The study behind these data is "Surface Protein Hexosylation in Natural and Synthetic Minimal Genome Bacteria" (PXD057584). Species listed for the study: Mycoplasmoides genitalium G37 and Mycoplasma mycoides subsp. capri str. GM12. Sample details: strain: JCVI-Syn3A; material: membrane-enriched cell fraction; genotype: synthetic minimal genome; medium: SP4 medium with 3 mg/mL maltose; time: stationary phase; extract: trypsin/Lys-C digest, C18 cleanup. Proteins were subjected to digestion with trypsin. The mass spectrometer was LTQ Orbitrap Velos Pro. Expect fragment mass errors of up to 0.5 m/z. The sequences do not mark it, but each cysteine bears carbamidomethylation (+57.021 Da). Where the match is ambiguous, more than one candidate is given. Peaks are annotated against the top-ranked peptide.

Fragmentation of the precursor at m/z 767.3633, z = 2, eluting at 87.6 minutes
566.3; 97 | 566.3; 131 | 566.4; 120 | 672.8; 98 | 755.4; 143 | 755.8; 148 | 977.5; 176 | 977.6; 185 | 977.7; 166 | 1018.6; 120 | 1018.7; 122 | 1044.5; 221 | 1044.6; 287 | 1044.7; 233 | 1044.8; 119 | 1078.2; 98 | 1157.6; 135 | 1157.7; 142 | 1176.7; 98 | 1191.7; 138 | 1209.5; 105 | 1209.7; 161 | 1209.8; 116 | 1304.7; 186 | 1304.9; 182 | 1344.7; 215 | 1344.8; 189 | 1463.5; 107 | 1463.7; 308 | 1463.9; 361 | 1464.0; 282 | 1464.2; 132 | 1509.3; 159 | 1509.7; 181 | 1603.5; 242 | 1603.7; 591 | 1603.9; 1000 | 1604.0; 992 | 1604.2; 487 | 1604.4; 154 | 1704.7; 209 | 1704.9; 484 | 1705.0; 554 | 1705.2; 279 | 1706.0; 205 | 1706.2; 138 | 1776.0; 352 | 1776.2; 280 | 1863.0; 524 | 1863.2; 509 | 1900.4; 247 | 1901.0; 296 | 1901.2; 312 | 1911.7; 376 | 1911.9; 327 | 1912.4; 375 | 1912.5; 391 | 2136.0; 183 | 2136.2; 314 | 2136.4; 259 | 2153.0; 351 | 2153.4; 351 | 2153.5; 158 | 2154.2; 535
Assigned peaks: 1044.6 y9+, 1304.7 y11+, 1157.7 y10+, 566.3 y5+
First choice: NDFLDYTVSFANK
Confidence: uncertain, 55%